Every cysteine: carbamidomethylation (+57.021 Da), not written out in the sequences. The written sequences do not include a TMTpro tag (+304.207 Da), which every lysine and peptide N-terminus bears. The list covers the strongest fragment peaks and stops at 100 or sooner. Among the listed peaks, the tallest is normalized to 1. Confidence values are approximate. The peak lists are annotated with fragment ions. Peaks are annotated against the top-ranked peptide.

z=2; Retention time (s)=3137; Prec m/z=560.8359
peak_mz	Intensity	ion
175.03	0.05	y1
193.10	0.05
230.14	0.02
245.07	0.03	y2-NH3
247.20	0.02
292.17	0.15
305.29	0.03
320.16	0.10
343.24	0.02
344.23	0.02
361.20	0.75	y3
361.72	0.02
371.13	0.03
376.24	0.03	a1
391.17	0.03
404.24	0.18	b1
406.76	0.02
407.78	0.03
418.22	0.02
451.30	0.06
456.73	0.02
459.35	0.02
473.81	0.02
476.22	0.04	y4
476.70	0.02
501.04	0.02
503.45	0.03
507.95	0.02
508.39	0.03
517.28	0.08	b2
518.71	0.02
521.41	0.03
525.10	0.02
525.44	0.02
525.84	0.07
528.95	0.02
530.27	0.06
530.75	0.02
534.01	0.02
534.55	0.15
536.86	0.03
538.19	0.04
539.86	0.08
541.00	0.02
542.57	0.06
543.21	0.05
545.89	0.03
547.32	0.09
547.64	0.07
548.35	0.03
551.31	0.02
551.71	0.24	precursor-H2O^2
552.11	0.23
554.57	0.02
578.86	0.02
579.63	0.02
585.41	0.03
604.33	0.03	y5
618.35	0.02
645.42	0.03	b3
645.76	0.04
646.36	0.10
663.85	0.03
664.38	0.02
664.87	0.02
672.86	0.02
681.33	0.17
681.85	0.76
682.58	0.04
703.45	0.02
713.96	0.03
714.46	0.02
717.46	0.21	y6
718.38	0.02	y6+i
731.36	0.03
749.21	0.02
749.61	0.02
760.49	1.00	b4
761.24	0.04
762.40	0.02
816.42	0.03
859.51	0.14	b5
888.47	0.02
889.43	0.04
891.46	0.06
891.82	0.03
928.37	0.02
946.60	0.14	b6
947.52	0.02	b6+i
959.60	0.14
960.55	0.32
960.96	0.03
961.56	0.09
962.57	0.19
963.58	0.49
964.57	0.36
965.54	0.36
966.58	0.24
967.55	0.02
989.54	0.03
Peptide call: VIQDVSR
How sure: 85%
Competing matches: VLGADSVR [10%]
Different peptides fit this precursor.
Elemental formula: C42[13C]7H86N12[15N]2O15; Backbone bonds with an ion: 6 of 6; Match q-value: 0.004; Protein: Sec-independent protein translocase protein TatB (tatB, A0A291QFQ5); Protein positions: 29-35; Taxon: Streptomyces formicae; Measured neutral mass: 1119.657 Da; Order not shown by the fragments: none

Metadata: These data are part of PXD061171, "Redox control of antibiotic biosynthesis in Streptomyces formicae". Sample species: Streptomyces formicae. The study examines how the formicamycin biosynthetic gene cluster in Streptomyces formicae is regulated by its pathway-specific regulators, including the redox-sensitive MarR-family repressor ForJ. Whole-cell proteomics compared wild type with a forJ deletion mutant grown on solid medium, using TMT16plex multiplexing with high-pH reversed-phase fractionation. Sample details: material: whole-cell biomass; medium: SFM agar; time: 5 days growth. enzyme=trypsin. The fragmentation method was CID, and the measurements were made on Orbitrap Eclipse. MS2 resolution: low (0.5 m/z tolerance).